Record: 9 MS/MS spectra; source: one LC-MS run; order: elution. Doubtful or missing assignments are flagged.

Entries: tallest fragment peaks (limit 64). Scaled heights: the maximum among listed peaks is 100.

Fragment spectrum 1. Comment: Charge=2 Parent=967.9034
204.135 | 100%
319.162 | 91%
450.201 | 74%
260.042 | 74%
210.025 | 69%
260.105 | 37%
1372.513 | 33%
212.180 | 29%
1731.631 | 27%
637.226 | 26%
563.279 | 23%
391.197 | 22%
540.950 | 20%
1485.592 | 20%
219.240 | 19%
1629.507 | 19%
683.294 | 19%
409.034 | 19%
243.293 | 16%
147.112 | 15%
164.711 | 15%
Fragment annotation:
m/z 147.11: y1
m/z 204.14: y2
m/z 319.16: y3
m/z 450.20: y4
m/z 563.28: y5
m/z 637.23: b12++
m/z 1372.51: b13
m/z 1485.59: b14
Possible sequences: {"IGC[+57.0215]GEGHC[+57.0215]GAC[+57.0215]NVIMN[+0.9840]GK": "probable"}
Precursor mass error: +1.0 ppm | Backbone bonds with an ion: 6 of 17 | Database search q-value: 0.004 | Measured neutral mass: 1933.792 Da

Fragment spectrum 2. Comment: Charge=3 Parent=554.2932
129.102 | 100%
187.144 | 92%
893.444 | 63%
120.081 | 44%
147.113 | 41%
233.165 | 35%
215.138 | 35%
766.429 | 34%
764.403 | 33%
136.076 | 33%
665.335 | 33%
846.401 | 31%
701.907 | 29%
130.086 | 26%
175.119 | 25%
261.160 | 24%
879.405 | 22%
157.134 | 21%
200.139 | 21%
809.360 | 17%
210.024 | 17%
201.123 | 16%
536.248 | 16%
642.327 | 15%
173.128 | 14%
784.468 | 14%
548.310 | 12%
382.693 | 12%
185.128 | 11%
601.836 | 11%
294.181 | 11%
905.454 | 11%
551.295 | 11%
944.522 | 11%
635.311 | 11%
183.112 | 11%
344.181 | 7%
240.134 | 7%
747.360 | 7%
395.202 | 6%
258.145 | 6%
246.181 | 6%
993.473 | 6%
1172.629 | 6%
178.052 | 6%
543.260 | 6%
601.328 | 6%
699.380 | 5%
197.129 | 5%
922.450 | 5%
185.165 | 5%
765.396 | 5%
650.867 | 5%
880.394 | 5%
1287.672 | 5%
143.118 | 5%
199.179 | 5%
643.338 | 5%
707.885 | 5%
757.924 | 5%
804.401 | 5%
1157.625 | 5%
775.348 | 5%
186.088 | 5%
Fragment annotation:
m/z 129.10: y1-H2O
m/z 130.09: y1-NH3
m/z 147.11: y1
m/z 183.11: b2-NH3
m/z 200.14: b2
m/z 543.26: b5
m/z 642.33: b6
m/z 804.40: y7
m/z 905.45: y8
Possible sequences: {"KADPMVLTDLDKEGK with an M+1 precursor": "probable"}
Backbone bonds with an ion: 6 of 14 | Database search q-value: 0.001 | Measured neutral mass: 1659.858 Da (M+1 peak)

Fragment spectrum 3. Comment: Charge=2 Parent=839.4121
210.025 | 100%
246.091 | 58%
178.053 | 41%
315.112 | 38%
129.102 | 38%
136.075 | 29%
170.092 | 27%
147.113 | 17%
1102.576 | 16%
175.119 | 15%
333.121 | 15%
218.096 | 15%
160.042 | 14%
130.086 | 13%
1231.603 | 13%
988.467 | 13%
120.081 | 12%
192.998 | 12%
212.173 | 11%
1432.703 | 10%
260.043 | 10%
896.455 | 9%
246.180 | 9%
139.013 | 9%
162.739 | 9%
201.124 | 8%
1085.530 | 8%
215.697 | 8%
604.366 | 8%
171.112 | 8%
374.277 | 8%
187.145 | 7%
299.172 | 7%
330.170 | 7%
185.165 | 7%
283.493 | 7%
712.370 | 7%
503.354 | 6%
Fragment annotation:
m/z 129.10: y1-H2O
m/z 130.09: y1-NH3
m/z 147.11: y1
m/z 218.10: a2
m/z 246.09: b2
m/z 246.18: y2
m/z 315.11: b3-H2O
m/z 333.12: b3
m/z 374.28: y3
m/z 1102.58: y10
m/z 1231.60: y11
Possible sequences: {"NMSIEAQADEVDKVK with an M+1 precursor": "confident"}
Backbone bonds with an ion: 7 of 14 | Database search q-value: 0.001 | Measured neutral mass: 1676.810 Da (M+1 peak)

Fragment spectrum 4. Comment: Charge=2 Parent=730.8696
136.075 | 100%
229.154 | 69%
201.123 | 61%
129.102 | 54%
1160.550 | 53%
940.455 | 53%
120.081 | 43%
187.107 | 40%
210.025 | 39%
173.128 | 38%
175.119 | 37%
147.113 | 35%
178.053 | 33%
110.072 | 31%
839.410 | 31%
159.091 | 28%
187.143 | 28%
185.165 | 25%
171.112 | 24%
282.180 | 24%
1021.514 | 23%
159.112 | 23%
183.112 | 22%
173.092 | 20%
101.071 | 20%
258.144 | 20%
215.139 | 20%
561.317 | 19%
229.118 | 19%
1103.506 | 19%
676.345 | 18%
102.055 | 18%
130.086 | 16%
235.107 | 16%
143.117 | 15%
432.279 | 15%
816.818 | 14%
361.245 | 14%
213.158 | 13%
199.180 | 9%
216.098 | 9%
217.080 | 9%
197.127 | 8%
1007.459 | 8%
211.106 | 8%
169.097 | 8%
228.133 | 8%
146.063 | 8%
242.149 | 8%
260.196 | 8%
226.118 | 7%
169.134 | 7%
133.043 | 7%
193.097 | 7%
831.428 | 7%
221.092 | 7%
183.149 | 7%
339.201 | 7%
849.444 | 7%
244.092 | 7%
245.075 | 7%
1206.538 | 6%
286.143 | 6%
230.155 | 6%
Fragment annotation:
m/z 102.06: Imm-E
m/z 129.10: y1-H2O
m/z 130.09: y1-NH3
m/z 136.08: Imm-Y
m/z 147.11: y1
m/z 159.11: a2
m/z 169.10: b2-H2O
m/z 187.11: b2
m/z 258.14: SLG internal
m/z 260.20: y2
m/z 282.18: b3-H2O
m/z 339.20: b4-H2O
m/z 361.25: y3
m/z 432.28: y4
m/z 561.32: y5
m/z 676.35: y6
m/z 839.41: y7
m/z 940.46: y8
m/z 1103.51: y9
m/z 1160.55: y10
Possible sequences: {"VSLGYTYDEATLK with an M+1 precursor": "confident"}
Backbone bonds with an ion: 11 of 12 | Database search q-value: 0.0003 | Measured neutral mass: 1459.725 Da (M+1 peak)

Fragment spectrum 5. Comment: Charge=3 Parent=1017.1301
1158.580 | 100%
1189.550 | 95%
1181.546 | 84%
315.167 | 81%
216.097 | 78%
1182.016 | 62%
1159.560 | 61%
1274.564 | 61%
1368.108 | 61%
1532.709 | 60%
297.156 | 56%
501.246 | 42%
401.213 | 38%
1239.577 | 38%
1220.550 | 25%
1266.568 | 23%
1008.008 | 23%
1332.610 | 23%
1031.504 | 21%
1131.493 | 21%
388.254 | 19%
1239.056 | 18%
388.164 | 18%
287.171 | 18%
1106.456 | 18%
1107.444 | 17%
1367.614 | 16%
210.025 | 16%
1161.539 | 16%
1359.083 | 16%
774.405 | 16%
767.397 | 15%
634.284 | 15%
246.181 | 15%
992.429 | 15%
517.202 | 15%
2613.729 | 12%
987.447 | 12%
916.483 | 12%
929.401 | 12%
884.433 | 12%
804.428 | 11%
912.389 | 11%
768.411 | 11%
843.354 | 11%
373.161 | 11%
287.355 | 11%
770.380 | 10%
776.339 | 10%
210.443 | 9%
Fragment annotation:
m/z 216.10: b2
m/z 246.18: y2
m/z 287.17: a3
m/z 297.16: b3-H2O
m/z 315.17: b3
m/z 388.25: y4
m/z 501.25: b4
m/z 774.41: y7
m/z 1158.58: y11
m/z 1181.55: y21++
m/z 1274.56: y22++
m/z 1359.08: y23-NH3++
m/z 1367.61: y23++
m/z 1368.11: y23++ iso1
Possible sequences: {"NTVWWTSDEYKNDNHPASEEAWAAVK with an M+1 precursor": "possible", "NTVWWTSDEYKN[+0.9840]DNHPASEEAWAAVK": "unlikely", "NTVWWTSDEYKNDN[+0.9840]HPASEEAWAAVK": "unlikely"}
Either deamidation, or the instrument picked a heavier isotope.
Measured neutral mass: 3048.368 Da (M+1 peak)

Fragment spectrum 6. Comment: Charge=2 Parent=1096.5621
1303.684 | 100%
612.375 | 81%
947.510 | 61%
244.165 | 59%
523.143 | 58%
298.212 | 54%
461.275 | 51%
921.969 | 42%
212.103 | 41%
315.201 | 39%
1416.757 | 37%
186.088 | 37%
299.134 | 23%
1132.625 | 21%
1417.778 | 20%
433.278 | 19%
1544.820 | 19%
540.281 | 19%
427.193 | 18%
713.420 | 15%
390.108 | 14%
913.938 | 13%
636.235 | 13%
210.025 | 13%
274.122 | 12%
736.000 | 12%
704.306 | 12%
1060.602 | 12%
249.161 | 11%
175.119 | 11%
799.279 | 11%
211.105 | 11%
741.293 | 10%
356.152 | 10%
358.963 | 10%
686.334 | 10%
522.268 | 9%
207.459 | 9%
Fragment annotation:
m/z 186.09: b2
m/z 212.10: PN internal
m/z 244.17: y2
m/z 299.13: PNS internal
m/z 315.20: y3
m/z 427.19: PNSGA internal
m/z 612.38: y6
m/z 704.31: b7
m/z 713.42: y7
m/z 921.97: y19++
m/z 947.51: y9
m/z 1060.60: y10
m/z 1303.68: y13
m/z 1416.76: y14
m/z 1544.82: y16
Possible sequences: {"ANYPNSGAIGDAISFTPTVAPK with an M+1 precursor": "confident"}
Backbone bonds with an ion: 12 of 21 | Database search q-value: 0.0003 | Measured neutral mass: 2191.110 Da (M+1 peak)

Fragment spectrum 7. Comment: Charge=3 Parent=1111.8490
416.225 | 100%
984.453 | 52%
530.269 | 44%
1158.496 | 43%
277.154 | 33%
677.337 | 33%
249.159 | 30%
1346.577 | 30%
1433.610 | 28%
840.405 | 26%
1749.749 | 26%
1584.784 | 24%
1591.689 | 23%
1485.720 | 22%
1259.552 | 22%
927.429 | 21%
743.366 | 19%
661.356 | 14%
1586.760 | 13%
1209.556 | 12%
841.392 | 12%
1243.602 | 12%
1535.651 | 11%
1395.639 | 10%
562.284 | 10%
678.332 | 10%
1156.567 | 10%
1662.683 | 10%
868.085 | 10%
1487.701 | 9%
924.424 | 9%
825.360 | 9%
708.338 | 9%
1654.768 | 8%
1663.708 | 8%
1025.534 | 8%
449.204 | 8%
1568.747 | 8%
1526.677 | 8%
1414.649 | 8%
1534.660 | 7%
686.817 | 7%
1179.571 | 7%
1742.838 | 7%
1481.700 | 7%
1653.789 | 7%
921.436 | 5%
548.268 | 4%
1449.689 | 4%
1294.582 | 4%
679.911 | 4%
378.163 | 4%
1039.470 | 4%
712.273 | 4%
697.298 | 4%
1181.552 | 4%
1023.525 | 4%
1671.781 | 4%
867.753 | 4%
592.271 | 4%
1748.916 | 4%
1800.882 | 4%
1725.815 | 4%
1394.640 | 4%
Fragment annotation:
m/z 249.16: a2
m/z 277.15: b2
m/z 378.16: YVD internal
m/z 416.23: y4
m/z 449.20: YVDA internal
m/z 530.27: y5
m/z 562.28: b5
m/z 661.36: b6
m/z 677.34: y6
m/z 743.37: b14++
m/z 840.41: y7
m/z 927.43: y8
m/z 984.45: y9
m/z 1025.53: b9
m/z 1156.57: b10
m/z 1158.50: y10
m/z 1243.60: b11
m/z 1259.55: y11
m/z 1346.58: y12
m/z 1433.61: y13
m/z 1485.72: b14
m/z 1534.66: y14
m/z 1535.65: y14 iso1
m/z 1584.78: b15
m/z 1591.69: y15
m/z 1653.79: b16-H2O
m/z 1654.77: b16-NH3
m/z 1725.82: b17-NH3
m/z 1742.84: b17
m/z 1749.75: y17
Possible sequences: {"IYVDAVINHMSGNAVSAGTSSTC[+71.0371]GSYFNPGSR": "probable"}
Precursor mass error: +1.8 ppm | Backbone bonds with an ion: 20 of 31 | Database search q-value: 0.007 | Measured neutral mass: 3332.525 Da

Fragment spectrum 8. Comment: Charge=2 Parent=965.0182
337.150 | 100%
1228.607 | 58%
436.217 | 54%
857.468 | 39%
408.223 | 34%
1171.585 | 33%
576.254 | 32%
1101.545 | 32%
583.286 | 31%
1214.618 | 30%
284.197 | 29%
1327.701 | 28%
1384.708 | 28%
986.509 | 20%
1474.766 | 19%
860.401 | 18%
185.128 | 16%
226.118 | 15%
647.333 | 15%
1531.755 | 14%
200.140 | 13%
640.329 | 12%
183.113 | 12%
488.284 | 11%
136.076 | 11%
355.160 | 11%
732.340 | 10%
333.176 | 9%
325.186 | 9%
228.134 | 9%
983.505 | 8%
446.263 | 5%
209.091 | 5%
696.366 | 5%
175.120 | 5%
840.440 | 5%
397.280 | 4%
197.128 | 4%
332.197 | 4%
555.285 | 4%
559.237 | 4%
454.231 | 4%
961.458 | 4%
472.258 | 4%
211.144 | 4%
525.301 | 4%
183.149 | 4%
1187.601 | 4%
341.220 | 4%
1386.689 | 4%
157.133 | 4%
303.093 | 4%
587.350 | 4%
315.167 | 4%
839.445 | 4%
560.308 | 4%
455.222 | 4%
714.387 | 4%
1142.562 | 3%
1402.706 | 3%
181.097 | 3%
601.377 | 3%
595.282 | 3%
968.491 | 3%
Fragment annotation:
m/z 157.13: a2
m/z 175.12: y1
m/z 185.13: b2
m/z 228.13: AGV internal
m/z 284.20: b3
m/z 325.19: AGVP internal
m/z 397.28: b4
m/z 559.24: y5-NH3
m/z 576.25: y5
m/z 601.38: b6
m/z 732.34: y7
m/z 860.40: y9
m/z 961.46: y10
m/z 1171.59: y12
m/z 1228.61: y13
m/z 1327.70: y14
m/z 1384.71: y15
m/z 1531.76: y16
Possible sequences: {"ALVIFGVGPLTGAGVPC[+57.0215]SGR with an M+1 precursor": "probable"}
Backbone bonds with an ion: 12 of 19 | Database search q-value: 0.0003 | Measured neutral mass: 1928.022 Da (M+1 peak)

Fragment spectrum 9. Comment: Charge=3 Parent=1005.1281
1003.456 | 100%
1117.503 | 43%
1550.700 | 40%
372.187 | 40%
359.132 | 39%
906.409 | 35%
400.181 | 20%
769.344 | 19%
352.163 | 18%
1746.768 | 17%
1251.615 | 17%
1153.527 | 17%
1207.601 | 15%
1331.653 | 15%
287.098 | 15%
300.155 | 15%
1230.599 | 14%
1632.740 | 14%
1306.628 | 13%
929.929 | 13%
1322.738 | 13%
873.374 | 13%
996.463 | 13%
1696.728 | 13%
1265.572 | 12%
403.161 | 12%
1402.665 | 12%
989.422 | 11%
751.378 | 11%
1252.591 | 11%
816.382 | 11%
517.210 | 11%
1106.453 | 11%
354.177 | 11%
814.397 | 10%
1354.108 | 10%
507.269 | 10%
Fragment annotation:
m/z 287.10: b4
m/z 300.16: ELG internal
m/z 352.16: GFF internal
m/z 372.19: a5
m/z 400.18: b5
m/z 403.16: LC[+57.0215]E internal
m/z 507.27: y4
m/z 769.34: y6
m/z 816.38: y15++
m/z 906.41: y7
m/z 929.93: y17++
m/z 989.42: b10-NH3
m/z 1003.46: y8
m/z 1117.50: y9
m/z 1153.53: y21-NH3++
m/z 1230.60: y10
m/z 1331.65: y11
m/z 1402.67: y12
Possible sequences: {"N[+0.9840]GGGLC[+57.0215]ELGFFINGGDATINPHFDLC[+57.0215]SK with an M+2 precursor": "probable"}
Backbone bonds with an ion: 12 of 27 | Measured neutral mass: 3012.362 Da (M+2 peak)

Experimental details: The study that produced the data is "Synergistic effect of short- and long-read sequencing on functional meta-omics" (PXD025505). The study compares short-read, long-read and hybrid metagenomic assemblies for gene and protein prediction. For one human fecal sample from a healthy volunteer, metatranscriptomic and metaproteomic data were used to check the metagenome-based protein predictions. The single metaproteomic run is searched against the predicted protein databases. Conditions of this sample: organism: human gut metagenome; material: feces; clinical group: healthy; extract: protein fraction from sequential DNA/RNA/protein extraction, in-gel tryptic digest. Cleaved with trypsin. Acquisition was done on Q Exactive HF.